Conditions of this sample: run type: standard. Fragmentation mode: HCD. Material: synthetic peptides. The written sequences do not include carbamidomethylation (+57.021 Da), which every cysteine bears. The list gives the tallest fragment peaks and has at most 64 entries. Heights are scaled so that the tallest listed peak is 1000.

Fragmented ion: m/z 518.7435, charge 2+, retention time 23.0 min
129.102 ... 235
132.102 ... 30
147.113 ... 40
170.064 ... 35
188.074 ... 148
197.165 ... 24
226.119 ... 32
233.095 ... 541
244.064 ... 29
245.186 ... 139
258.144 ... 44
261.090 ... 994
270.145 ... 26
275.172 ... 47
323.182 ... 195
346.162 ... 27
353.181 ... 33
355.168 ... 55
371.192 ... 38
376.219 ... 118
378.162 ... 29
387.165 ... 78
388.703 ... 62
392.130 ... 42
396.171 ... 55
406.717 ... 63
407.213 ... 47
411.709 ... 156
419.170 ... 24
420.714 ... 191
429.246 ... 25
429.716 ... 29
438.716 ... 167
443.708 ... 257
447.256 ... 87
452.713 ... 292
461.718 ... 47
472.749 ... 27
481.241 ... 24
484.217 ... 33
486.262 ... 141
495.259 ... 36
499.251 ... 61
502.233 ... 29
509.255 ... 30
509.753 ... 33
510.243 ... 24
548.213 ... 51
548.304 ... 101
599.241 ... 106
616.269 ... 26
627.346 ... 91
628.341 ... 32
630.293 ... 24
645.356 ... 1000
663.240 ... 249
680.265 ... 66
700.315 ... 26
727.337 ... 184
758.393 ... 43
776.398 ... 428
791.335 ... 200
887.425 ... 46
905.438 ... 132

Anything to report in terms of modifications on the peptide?
No, there is none to report.

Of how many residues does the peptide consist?
Residue count: 9.

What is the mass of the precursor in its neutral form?
First m/z − 1.00728, then × 2: 1035.472 Da.

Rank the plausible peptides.
MEMPTATQK
Probability correct: 0.99
Close rivals: none

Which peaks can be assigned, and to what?
147.113 y1 +K, 275.172 y2 +Q, 376.219 y3 +T, 447.256 y4 +A, 548.304 y5 +T, 645.356 y6 +P, 323.182 y6^2+, 776.398 y7 +M, 388.703 y7^2+, 905.438 y8 +E, 261.090 b2 +ME, 392.130 b3 +M, 129.102 y1-H2O, 258.144 y2-NH3, 429.246 y4-H2O, 627.346 y6-H2O, 758.393 y7-H2O, 887.425 y8-H2O, 233.095 a2, 270.145 internal PTA, 371.192 internal PTAT, 499.251 internal PTATQ